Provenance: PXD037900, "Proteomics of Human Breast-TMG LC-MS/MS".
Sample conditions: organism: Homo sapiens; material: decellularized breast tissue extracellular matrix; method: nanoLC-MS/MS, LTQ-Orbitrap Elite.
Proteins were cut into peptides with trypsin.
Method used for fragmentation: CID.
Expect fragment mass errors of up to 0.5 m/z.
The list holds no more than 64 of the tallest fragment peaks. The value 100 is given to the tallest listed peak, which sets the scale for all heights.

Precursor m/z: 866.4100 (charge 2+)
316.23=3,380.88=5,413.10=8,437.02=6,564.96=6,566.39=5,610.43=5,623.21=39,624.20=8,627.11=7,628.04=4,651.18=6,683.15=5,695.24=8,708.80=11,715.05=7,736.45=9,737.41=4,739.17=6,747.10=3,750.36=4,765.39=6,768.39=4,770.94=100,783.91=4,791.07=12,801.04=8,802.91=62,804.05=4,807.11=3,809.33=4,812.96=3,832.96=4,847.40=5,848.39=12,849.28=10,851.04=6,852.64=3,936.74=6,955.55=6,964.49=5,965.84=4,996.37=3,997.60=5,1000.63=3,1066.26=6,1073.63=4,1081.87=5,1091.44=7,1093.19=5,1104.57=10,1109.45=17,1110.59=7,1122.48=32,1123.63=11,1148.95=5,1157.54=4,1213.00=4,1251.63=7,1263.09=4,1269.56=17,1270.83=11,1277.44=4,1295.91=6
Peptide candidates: {"SDLFFGTDLLGEFDR": "secure"}
Modifications: none | Monoisotopic mass: 1730.8152 Da | Mass error: -5.6 ppm | Cleavages seen: 8 of 14 | Order not fixed by the main ion series: S1-D2, G6-T7, D8-L9, G11-E12, F13-R15
Identified fragments: 437.02 [y3 +FDR], 623.21 [y5 +GE], 736.45 [y6 +L], 964.49 [y8 +DL], 1122.48 [y10 +GT], 1269.56 [y11 +F], 708.80 [y12²⁺ +F], 765.39 [y13²⁺ +L], 316.23 [b3 +SDL], 768.39 [b7], 996.37 [b9 +DL], 1109.45 [b10 +L], 1104.57 [y10-H2O], 1251.63 [y11-H2O], 750.36 [b7-H2O], 1091.44 [b10-H2O], 624.20 [y5 isotope], 737.41 [y6 isotope], 1110.59 [b10 isotope], 1123.63 [y10 isotope]